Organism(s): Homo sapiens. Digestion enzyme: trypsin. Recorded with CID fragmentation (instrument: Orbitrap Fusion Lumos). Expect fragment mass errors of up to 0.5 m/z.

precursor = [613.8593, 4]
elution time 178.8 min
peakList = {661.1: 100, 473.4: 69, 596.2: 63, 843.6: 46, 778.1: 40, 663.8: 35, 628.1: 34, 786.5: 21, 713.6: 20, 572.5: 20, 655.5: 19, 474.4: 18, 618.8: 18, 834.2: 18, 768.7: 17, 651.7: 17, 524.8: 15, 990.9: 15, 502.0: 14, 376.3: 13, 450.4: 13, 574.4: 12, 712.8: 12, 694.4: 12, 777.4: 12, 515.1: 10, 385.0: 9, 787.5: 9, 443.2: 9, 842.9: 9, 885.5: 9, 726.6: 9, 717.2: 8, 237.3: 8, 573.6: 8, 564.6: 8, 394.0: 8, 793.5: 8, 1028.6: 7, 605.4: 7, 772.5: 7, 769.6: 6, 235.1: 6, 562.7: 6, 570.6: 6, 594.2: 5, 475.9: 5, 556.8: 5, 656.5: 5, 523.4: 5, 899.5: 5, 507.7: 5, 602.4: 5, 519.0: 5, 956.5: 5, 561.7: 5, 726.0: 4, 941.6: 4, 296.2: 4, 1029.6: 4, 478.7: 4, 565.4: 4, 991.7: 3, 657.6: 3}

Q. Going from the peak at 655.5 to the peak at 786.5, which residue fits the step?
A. A residue mass of 131.0, that of methionine (M), matches the observed gap of 131.0.

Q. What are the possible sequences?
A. (tmt)-PLTNMLEVVSHPHPVVPK(tmt) (99%)

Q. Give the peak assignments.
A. 376.3 y1, 473.4 y2, 237.3 y2++, 572.5 y3, 385.0 y5++, 502.0 y7++, 570.6 y8++, 663.8 y10++, 712.8 y11++, 777.4 y12++, 956.5 y15++, 655.5 b4, 786.5 b5, 450.4 b6++, 1028.6 b7, 515.1 b7++, 726.0 b11++, 842.9 b13++, 628.1 b15+++, 990.9 b16++, 661.1 b16+++, 523.4 b3-H2O, 768.7 y5 or y12-H2O++, 834.2 y13++ or b13-H2O++, 474.4 y2 isotope, 573.6 y3 isotope, 656.5 b4 isotope, 787.5 b5 isotope, 1029.6 b7 isotope

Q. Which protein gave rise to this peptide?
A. A-kinase anchor protein 13 (AKAP13, Q12802), residues 751 to 768.

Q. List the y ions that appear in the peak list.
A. y1, y2, y3, y5, y7, y8, y10, y11, y12 and y15.